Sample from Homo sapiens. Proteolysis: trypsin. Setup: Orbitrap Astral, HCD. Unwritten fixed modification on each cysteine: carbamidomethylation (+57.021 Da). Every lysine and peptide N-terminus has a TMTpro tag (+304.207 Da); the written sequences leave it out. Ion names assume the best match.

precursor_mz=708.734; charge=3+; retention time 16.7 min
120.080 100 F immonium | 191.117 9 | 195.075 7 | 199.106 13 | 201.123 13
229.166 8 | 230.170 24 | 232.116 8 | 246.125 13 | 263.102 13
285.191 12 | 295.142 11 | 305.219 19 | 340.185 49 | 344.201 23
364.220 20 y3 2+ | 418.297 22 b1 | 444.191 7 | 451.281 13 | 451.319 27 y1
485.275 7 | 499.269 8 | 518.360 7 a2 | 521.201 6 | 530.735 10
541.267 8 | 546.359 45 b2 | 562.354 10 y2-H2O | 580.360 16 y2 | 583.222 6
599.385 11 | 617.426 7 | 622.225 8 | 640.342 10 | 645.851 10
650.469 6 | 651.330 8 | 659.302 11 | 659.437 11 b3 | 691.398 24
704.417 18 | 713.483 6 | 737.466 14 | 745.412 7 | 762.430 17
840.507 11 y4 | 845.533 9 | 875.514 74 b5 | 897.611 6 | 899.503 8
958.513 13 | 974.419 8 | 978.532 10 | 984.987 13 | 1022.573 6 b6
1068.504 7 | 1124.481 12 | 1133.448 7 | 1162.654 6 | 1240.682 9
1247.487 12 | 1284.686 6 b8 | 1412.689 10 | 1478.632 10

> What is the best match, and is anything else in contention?
1. LQLSEFFDIFEK, very high, 99%

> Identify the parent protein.
Triacylglycerol hydrolase DDHD2 (DDHD2, O94830), residues 397 to 408.

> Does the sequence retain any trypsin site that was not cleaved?
It has none.